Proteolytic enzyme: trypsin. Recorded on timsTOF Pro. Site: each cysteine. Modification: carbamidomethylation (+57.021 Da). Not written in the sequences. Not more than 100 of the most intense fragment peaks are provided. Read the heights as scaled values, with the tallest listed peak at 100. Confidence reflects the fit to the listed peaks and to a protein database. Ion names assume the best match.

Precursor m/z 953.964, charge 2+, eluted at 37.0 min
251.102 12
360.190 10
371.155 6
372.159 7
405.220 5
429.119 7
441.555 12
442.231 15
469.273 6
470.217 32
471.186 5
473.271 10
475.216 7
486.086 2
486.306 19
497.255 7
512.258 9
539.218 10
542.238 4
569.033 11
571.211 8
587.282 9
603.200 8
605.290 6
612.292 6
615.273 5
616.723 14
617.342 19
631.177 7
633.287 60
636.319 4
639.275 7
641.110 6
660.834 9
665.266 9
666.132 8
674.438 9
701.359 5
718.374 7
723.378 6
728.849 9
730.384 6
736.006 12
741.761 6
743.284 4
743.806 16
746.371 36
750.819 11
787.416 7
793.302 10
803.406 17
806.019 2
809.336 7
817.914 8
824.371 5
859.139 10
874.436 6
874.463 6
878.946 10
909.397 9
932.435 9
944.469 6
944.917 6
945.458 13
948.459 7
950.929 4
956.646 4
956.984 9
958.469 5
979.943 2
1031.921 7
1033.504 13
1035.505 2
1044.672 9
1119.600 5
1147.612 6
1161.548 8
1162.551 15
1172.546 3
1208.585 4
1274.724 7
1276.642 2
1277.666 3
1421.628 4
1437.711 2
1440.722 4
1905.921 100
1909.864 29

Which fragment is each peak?
internal PVY at 360.190 | b4+ at 371.155 | a5+ at 442.231 | y4-NH3+ at 469.273 | b5+ at 470.217 | internal DPVY at 475.216 | y4+ at 486.306 | a6+ at 605.290 | b6-H2O+ at 615.273 | y5+ at 617.342 | b6+ at 633.287 | a7+ at 718.374 | b7+ at 746.371 | y7+ at 803.406 | b8+ at 874.436 | y8+ at 932.435 | p-NH3++ at 945.458 | b9-NH3+ at 958.469 | y9+ at 1033.504 | y10+ at 1161.548 | b13+ at 1421.628 | y12+ at 1437.711

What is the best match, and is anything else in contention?
SADPVYIQTEEGMPLTR
Estimated probability: 99%